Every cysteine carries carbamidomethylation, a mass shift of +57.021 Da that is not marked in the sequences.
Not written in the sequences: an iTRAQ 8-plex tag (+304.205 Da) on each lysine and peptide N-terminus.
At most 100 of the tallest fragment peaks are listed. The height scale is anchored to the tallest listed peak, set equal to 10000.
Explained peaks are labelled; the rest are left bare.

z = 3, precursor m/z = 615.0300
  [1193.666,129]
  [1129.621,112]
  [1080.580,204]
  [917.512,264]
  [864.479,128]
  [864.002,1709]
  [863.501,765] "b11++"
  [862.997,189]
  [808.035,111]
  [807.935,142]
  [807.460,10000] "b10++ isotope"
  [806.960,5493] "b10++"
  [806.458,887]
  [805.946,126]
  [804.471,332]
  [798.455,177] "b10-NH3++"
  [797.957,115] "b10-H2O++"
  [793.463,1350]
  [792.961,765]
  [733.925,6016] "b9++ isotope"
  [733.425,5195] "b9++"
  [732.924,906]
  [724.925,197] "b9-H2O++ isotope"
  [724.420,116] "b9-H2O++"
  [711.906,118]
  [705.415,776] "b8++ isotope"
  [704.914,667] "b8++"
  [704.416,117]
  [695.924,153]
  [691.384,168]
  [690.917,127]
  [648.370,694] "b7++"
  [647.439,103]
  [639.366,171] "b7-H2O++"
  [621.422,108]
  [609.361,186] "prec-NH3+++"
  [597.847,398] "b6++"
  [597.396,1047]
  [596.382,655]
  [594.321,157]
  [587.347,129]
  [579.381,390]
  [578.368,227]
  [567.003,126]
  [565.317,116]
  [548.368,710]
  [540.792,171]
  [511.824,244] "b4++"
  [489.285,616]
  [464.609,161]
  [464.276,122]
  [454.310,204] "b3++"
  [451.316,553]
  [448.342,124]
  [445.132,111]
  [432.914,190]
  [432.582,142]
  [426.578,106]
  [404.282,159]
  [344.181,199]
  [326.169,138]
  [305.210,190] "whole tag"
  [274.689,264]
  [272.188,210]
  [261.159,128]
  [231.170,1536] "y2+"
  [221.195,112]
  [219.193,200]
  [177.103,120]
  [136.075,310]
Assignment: AKVN[Deamidated]GDTLGFLV (confidence 98%)
PTMs: deamidation on N4
Chemical formula: C70[13C]14H139N19[15N]2O24
Taxon: Phaeodactylum tricornutum
Order not fixed by the main ion series: A1-V3, G5-D6

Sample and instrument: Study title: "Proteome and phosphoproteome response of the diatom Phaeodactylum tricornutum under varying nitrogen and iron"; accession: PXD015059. The sample comes from Phaeodactylum tricornutum. Recorded for this sample: material: cells. Digested with trypsin. Run on LTQ Orbitrap Velos.